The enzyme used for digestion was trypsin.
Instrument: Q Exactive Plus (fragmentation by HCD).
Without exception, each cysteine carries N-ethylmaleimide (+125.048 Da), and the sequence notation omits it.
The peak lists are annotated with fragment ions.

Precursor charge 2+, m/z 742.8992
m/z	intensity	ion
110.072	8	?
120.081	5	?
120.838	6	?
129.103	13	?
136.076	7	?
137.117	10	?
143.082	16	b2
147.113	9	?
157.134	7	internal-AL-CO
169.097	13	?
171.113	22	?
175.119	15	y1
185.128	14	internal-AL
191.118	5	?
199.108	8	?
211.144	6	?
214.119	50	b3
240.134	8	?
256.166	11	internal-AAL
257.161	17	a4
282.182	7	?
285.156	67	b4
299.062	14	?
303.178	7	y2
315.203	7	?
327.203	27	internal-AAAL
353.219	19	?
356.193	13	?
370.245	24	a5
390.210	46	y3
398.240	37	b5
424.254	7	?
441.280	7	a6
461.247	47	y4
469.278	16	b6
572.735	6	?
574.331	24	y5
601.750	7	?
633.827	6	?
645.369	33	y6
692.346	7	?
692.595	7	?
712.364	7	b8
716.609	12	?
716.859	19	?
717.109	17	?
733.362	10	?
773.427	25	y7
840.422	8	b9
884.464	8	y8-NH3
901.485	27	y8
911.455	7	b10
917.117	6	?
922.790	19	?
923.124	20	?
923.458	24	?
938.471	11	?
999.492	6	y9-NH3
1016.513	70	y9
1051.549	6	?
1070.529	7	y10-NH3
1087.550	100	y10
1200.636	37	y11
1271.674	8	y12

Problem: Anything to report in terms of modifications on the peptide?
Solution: No modifications to list.

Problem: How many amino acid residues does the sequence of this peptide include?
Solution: Residues: 15.

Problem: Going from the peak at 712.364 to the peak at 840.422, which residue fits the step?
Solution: Observed 128.058, residue mass 128.059, matched to glutamine (Q).

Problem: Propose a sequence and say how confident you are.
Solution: AAAALADQQALASQR, very high, 99%

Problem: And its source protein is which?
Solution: Tondu-domain-containing growth inhibitor, isoform A (Tgi, Q9VU85), residues 85 to 99.

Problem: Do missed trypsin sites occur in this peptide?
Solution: None were missed.